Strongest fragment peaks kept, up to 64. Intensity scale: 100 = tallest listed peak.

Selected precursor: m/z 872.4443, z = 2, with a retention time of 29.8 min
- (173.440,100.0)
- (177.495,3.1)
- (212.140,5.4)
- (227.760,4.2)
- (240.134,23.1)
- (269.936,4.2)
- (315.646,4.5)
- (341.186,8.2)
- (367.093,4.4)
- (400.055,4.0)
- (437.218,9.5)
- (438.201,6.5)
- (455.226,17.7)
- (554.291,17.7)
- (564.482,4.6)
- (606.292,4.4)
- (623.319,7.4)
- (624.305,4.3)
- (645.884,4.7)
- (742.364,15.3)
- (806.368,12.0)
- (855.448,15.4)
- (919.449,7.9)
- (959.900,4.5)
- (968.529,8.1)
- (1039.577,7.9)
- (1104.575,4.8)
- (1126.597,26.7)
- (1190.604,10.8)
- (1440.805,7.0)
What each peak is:
240.134 → b2
554.291 → b5
455.226 → b4
855.448 → y8-CH4SO
742.364 → y7-CH4SO
806.368 → y7
1190.604 → y11
437.218 → b4-H2O
341.186 → b3
968.529 → y9-CH4SO
919.449 → y8
1039.577 → y10-CH4SO
623.319 → b6-H2O
438.201 → b4-NH3
212.140 → a2
624.305 → b6-NH3
Peptide: (+26)-VNTNVSALIANNQM(ox)GR - 0.40

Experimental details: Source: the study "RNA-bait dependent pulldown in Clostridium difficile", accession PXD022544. Material from Clostridioides difficile 630 was analysed. Sample details: strain: 630; material: cell lysate; extract: RNA-bait pull-down eluate (streptavidin beads). Protein digestion was performed with trypsin. Peptides were fragmented with HCD and the spectra were recorded on Orbitrap Fusion.